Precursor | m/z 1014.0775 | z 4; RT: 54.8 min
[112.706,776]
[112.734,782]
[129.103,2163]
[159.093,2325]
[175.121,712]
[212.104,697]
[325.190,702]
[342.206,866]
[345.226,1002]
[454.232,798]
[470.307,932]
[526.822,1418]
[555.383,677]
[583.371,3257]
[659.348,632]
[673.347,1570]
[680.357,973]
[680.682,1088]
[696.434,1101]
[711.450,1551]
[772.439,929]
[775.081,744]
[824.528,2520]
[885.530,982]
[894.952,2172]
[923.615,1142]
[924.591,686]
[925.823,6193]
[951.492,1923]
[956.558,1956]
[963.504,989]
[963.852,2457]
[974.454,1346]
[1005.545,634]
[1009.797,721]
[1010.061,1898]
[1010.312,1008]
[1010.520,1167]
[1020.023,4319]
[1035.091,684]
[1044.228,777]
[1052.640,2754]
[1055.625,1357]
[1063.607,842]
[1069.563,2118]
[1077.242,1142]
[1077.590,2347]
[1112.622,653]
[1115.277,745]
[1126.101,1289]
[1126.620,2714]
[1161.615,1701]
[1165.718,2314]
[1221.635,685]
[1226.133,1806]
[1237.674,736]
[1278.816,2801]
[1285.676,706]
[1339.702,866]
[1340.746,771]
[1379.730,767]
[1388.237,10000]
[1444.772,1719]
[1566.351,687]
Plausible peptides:
- KVLEIGAIVEILPNLEALVHISQLDTNRVEQASDVAR	90%
Chemical formula: C178H302N50O57
Calculated monoisotopic mass: 4052.2270 Da
Explained intensity: 59%
Cleavages seen: 17 of 36
Protein: Polyribonucleotide nucleotidyltransferase (pnp, Q72ER6)
Taxon: Nitratidesulfovibrio vulgaris
Residues the ladder does not order: K1-A7, N14-L15, S22-D25, T26-D34, V35-A36
Peak annotations: 175.121 y1; 345.226 y3; 673.347 y12^2+; 894.952 y16^2+; 951.492 y17^2+; 1020.023 y18^2+; 680.357 y18^3+; 1069.563 y19^2+; 1126.101 y20^2+; 1161.615 y21^2+; 1226.133 y22^2+; 1339.702 y24^2+; 1388.237 y25^2+; 925.823 y25^3+; 1444.772 y26^2+; 963.504 y26^3+; 1044.228 y28^3+; 1077.242 y29^3+; 711.450 b7; 824.528 b8; 1052.640 b10; 526.822 b10^2+; 1165.718 b11; 1278.816 b12; 1379.730 y25-NH3^2+; 1009.797 p-NH3^4+; 212.104 int PN; 325.190 int LPN; 342.206 int VLE; 454.232 int PNLE

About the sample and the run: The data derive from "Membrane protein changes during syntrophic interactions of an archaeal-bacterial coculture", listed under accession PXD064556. Species listed for the study: Nitratidesulfovibrio vulgaris str. Hildenborough and Methanococcus maripaludis S2. Stationary-phase cells pelleted, washed, sonicated in Tris; 100 µg protein reduced, alkylated and trypsin-digested by protein aggregation capture; peptides analysed by EASY nanoLC1000 with Orbitrap Exploris 480 MS/MS, label-free. Conditions of this sample: material: whole cells; medium: CCMA medium, anaerobic, 37 °C; time: stationary phase. The digest was prepared with trypsin. Fragmentation: HCD; instrument: Orbitrap Exploris 480.